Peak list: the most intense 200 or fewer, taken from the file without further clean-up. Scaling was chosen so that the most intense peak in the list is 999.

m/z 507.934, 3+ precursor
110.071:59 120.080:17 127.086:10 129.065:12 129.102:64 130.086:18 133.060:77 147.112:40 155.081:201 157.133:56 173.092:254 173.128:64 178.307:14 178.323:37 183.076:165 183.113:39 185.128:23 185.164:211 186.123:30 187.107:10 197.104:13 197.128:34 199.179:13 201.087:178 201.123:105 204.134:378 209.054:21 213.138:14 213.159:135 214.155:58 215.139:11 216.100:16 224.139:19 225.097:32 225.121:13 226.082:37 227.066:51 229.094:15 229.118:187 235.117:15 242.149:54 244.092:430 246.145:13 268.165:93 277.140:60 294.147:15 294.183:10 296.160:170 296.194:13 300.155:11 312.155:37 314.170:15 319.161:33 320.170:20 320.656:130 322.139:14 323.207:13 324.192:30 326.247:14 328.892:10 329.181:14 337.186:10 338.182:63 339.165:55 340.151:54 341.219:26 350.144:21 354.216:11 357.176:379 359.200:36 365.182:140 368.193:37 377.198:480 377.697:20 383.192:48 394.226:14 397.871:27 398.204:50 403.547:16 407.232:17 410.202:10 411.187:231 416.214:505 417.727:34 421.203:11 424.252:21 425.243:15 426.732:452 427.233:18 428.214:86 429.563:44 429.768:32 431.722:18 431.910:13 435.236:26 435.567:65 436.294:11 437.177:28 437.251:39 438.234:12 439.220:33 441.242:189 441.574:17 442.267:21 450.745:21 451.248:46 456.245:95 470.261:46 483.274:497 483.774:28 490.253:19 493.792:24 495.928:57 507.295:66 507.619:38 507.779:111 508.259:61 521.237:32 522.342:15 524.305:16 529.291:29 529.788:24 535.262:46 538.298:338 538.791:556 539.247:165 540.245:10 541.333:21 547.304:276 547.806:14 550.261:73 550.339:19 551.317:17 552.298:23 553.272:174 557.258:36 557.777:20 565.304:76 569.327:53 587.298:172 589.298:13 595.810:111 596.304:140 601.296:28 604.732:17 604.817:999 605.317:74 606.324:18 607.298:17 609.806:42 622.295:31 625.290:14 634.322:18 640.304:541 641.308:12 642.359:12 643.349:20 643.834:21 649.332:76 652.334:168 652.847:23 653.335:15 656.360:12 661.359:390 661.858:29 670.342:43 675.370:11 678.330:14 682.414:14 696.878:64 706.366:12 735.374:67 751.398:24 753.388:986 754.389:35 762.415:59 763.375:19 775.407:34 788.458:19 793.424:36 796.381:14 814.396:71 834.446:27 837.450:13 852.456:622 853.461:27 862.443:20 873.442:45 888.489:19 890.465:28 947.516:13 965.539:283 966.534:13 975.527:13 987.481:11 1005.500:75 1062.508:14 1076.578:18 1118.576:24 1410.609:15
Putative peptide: EALDQLVLSHPDGK [confident, 99%]
Bonds covered: 13 of 13; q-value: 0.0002; Neutral mass: 1520.780 Da
Identified fragments:
- 110.071: immonium H
- 129.102: y1-H2O
- 130.086: y1-NH3
- 147.112: y1
- 157.133: internal AL-CO
- 173.092: a2
- 173.128: internal LS-CO
- 183.076: b2-H2O
- 183.113: internal LS-H2O
- 185.128: internal AL
- 185.164: internal LV-CO
- 186.123: y2-H2O
- 187.107: y2-NH3
- 197.104: internal SH-CO
- 201.087: b2
- 201.123: internal LS
- 204.134: y2
- 213.159: internal LV
- 214.155: internal QL-CO
- 216.100: internal DQ-CO
- 225.097: internal SH
- 229.118: internal LD
- 235.117: internal HP
- 242.149: internal QL
- 244.092: internal DQ
- 277.140: y5++
- 296.160: b3-H2O
- 300.155: internal ALD
- 314.170: b3
- 319.161: y3
- 320.170: internal LSH-H2O
- 320.656: y6++
- 338.182: internal LSH
- 341.219: internal QLV
- 350.144: internal HPD
- 357.176: internal LDQ
- 368.193: y7-H2O++
- 377.198: y7++
- 377.697: y7++ M+1
- 398.204: y4-H2O
- 403.547: y11+++
- 411.187: b4-H2O
- 416.214: y4
- 417.727: y8-H2O++
- 426.732: y8++
- 427.233: y8++ M+1
- 428.214: internal ALDQ
- 435.236: internal LSHP
- 437.177: internal SHPD
- 437.251: internal VLSH
- 441.242: y12+++
- 441.574: y12+++ M+1
- 456.245: internal DQLV
- 470.261: internal LDQL
- 483.274: y9++
- 483.774: y9++ M+1
- 535.262: y5-H2O
- 538.298: y10-H2O++
- 538.791: y10-NH3++
- 539.247: b5-H2O
- 547.304: y10++
- 547.806: y10++ M+1
- 553.272: y5
- 557.258: b5
- 595.810: y11-H2O++
- 596.304: y11-NH3++
- 604.817: y11++
- 605.317: y11++ M+1
- 622.295: y6-H2O
- 640.304: y6
- 641.308: y6 M+1
- 652.334: b6-H2O
- 652.847: y12-NH3++
- 653.335: b6-H2O M+1
- 661.359: y12++
- 661.858: y12++ M+1
- 670.342: b6
- 696.878: y13++
- 735.374: y7-H2O
- 751.398: b7-H2O
- 753.388: y7
- 754.389: y7 M+1
- 834.446: y8-H2O
- 852.456: y8
- 853.461: y8 M+1
- 965.539: y9
- 966.534: y9 M+1
- 1076.578: y10-NH3

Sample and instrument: Organisms in this study: Yarrowia lipolytica and Rhodotorula toruloides. Sample details: strain: IFO0880; material: cells; method: label-free data-dependent acquisition, Orbitrap Fusion Lumos. Digestion enzyme: trypsin. Fragmentation method: HCD.